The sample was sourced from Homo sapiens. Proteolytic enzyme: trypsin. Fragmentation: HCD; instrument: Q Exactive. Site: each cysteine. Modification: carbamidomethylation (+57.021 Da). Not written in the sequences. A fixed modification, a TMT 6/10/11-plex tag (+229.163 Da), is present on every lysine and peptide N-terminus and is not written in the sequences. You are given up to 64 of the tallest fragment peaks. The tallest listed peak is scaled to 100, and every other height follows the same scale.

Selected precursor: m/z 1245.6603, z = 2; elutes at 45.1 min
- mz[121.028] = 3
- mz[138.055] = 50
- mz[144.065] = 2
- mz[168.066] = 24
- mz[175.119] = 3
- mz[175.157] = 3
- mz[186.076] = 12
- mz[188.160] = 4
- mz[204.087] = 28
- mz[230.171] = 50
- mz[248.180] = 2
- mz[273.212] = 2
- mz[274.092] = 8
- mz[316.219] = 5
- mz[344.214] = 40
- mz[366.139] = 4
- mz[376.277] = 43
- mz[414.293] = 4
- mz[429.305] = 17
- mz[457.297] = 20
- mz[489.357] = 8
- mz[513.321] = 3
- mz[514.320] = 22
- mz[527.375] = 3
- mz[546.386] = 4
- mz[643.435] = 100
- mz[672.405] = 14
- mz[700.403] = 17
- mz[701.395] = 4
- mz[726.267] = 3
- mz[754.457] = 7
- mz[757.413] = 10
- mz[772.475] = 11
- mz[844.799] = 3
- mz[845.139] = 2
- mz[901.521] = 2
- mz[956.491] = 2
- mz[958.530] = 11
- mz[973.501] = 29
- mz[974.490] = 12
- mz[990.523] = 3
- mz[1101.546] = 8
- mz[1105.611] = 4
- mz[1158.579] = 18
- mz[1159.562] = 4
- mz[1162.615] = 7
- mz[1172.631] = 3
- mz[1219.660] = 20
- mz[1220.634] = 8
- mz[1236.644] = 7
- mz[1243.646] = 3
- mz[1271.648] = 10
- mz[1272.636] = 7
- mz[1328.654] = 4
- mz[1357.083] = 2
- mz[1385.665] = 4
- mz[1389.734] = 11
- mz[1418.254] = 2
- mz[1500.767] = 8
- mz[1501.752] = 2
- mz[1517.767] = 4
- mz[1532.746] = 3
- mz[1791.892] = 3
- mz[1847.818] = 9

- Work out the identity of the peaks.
  y1 +K 376.277, y2 +I 489.357, y3 +G 546.386, y4 +P 643.435, y5 +E 772.475, y6 +E 901.521, y7 +G 958.530, y8 +F 1105.611, y9 +G 1162.615, y10 +G 1219.660, y12 +GI 1389.734, b1 +N 344.214, b2 +I 457.297, b3 +G 514.320, b4 +W 700.403, b5 +G 757.413, b7 +TD 973.501, b8 +Q 1101.546, b9 +G 1158.579, b10 +I 1271.648, b11 +G 1328.654, b13 +GF 1532.746, y5-18 754.457, y13-17 1500.767, a1 316.219, a2 429.305, a4 672.405, precursor-18^2 1236.644, tag ion 230.171

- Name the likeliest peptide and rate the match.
  * NIGWGTDQGIGGFGEEPGIK, 0.99

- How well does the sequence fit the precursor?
  That is an error of +4.2 ppm, since the calculated m/z is 1245.6551.

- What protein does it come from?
  Immediate early response 3-interacting protein 1 (IER3IP1, Q9Y5U9), residues 30 to 49.

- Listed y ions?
  y1, y2, y3, y4, y5, y6, y7, y8, y9, y10 and y12.

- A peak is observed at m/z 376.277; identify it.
  The peak at m/z 376.277 is the ion y1, which here means the last residue (K), charge 1+.